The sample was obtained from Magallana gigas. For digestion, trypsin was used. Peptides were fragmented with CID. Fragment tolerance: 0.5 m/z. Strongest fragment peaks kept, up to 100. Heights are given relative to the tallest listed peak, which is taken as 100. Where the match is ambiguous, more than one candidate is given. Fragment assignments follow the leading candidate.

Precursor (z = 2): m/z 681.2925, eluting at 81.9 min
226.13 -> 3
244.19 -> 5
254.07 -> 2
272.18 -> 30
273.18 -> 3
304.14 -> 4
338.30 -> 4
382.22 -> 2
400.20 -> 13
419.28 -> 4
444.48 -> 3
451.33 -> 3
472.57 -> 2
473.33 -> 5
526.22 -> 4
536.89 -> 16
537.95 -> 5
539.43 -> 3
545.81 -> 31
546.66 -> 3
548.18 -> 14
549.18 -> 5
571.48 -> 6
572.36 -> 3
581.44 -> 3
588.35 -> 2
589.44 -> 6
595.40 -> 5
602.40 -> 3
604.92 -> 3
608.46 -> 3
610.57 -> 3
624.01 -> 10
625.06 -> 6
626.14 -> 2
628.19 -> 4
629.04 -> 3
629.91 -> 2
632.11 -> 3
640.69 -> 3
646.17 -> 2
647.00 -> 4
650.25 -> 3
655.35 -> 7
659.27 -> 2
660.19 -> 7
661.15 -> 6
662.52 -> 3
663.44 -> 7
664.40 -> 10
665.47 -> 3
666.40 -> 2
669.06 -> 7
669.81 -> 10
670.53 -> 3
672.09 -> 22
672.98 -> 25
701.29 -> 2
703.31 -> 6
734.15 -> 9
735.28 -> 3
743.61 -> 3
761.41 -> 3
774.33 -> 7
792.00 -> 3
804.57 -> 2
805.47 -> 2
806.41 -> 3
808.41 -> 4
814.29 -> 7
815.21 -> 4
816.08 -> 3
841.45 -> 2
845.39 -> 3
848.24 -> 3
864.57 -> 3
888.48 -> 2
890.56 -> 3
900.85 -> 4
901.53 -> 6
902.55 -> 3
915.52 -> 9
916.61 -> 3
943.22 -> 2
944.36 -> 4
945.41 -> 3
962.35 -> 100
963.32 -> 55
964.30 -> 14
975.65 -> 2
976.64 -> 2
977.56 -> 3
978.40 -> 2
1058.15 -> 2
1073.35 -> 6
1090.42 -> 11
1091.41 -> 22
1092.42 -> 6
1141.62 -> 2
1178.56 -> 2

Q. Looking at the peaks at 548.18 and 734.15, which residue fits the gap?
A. Gap of 185.97 observed, consistent with residue mass 186.08 for tryptophan (W).

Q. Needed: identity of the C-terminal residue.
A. R = arginine.

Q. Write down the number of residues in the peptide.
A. Peptide length = 11 residues.

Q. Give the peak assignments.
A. 304.14: y2 +ER, 419.28: y3 +D, 548.18: y4 +E, 734.15: y5 +W, 962.35: y7 +PM, 1090.42: y8 +Q, 545.81: y8^2, 624.01: y10^2 +GV, 272.18: b3 +DGV, 400.20: b4 +Q, 628.19: b6 +PM, 814.29: b7 +W, 848.24: y6-17, 944.36: y7-18, 1073.35: y8-17, 536.89: y8-18^2, 254.07: b3-18, 382.22: b4-18, 672.09: precursor-18^2, 549.18: y4 isotope, 735.28: y5 isotope, 815.21: b7 isotope, 963.32: y7 isotope

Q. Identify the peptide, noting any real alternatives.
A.
#1 DGVQPMWEDER | very strong, 99%

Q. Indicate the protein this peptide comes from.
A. Eukaryotic translation initiation factor 4E (A0A8W8KY06), residues 184 to 194; the same sequence is also encoded elsewhere (other genes: 2).

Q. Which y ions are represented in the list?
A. y2, y3, y4, y5, y7, y8 and y10.

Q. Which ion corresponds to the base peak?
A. m/z 962.35 is identified as y7, representing the last 7 residues (PMWEDER), charge 1+.

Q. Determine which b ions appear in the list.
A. b3, b4, b6 and b7.